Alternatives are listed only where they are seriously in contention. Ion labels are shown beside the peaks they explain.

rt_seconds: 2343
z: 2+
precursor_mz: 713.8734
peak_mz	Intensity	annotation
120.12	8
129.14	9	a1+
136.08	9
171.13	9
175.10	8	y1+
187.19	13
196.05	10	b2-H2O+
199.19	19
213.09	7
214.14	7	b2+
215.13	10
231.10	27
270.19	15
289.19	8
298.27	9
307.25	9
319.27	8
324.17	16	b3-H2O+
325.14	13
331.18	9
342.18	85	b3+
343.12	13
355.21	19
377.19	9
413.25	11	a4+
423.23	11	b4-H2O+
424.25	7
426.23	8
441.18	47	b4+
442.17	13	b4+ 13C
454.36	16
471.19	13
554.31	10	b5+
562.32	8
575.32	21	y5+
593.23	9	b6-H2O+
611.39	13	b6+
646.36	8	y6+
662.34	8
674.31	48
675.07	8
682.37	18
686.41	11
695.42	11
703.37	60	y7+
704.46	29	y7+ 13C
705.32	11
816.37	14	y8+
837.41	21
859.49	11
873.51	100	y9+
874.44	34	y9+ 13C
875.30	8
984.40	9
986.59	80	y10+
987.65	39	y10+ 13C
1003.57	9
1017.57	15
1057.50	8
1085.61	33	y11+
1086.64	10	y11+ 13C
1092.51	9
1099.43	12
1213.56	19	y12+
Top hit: [Acetyl]-NGQVIGIGAGQQSR [more likely than not, 75%]
Precursor neutral mass: 1425.732 Da

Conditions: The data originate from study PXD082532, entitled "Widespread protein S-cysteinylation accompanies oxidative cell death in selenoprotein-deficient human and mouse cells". Species listed for the study: Homo sapiens and Mus musculus. Recorded for this sample: extract: in-gel tryptic digest. Digestion enzyme: trypsin. The measurements used Orbitrap Fusion Lumos as the mass spectrometer and HCD for fragmentation. Fragment m/z values are accurate only to about 0.5.